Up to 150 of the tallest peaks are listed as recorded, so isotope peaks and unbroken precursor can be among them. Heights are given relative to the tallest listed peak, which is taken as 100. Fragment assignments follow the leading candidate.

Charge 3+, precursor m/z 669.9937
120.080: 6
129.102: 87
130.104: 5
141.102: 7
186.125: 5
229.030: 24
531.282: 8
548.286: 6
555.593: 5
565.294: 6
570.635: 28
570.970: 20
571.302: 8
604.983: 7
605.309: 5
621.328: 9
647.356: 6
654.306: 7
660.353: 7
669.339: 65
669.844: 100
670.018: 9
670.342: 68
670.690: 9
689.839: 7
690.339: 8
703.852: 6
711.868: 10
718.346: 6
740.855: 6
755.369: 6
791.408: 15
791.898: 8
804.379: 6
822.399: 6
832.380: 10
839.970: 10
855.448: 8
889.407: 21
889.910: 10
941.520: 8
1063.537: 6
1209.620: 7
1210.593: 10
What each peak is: 186.125 b2 +KG, 654.306 b12++, 689.839 b13++ +A, 718.346 b14++ +G, 832.380 b17++ +GNG, 889.407 b18++ +N, 690.339 b13++ M+1, 889.910 b18++ M+1
Assignment: KGNPIC[Carbamidomethyl]SLHDQGAGGNGNVL
Posterior probability: 90%
Mods: carbamidomethylation on C6
Formula: C82H134N28O29S
Precursor error: +0.0 ppm
Intensity explained: 11%
Cleavages seen: 6 of 19
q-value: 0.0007
From protein: Phosphoribosylformylglycinamidine synthase (PFAS, O15067)
Protein positions: 507-526
Taxon: Homo sapiens
Neutral mass: 2006.959 Da

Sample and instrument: The origin of the sample is Homo sapiens. The sample: material: frontal cortex; clinical group: Alzheimer's disease. Protease: Lys-N. The instrument was Orbitrap Eclipse, and the fragmentation method was HCD.